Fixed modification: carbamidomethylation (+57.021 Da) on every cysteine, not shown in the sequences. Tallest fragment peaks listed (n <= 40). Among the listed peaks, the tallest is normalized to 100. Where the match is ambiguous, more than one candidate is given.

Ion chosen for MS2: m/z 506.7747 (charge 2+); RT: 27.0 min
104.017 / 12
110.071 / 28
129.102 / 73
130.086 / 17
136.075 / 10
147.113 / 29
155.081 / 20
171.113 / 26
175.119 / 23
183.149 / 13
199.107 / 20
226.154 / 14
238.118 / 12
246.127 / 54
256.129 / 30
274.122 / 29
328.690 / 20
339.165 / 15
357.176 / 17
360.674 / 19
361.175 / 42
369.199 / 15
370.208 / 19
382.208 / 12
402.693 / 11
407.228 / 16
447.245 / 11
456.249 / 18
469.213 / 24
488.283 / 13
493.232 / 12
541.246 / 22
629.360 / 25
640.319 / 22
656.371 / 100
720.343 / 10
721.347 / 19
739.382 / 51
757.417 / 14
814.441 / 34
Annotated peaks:
y1-H2O	129.102
y1-NH3	130.086
y1	147.113
internal-PG	155.081
a2	171.113
b2	199.107
b3-H2O	238.118
b3	256.129
y7++	328.690
b4-H2O	339.165
b4	357.176
y8-H2O++	370.208
internal-PAGGV	382.208
y10-H2O++	447.245
y10++	456.249
y5	488.283
y7	656.371
y8	757.417
y9	814.441
Putative IDs: {"TPGTPAGGVQK": 0.99}
Modified residues: none
Molecular formula: C43H73N13O15
Calculated mass: 1011.5349 Da
Error: -0.1 ppm
Explained intensity: 51%
Bonds covered: 6 of 10
Measured neutral mass: 1011.535 Da
Stretches of unproven order: P5-A6, G7-Q10

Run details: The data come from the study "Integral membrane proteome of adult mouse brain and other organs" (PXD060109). Sample species: Mus musculus. Proteins were digested with trypsin.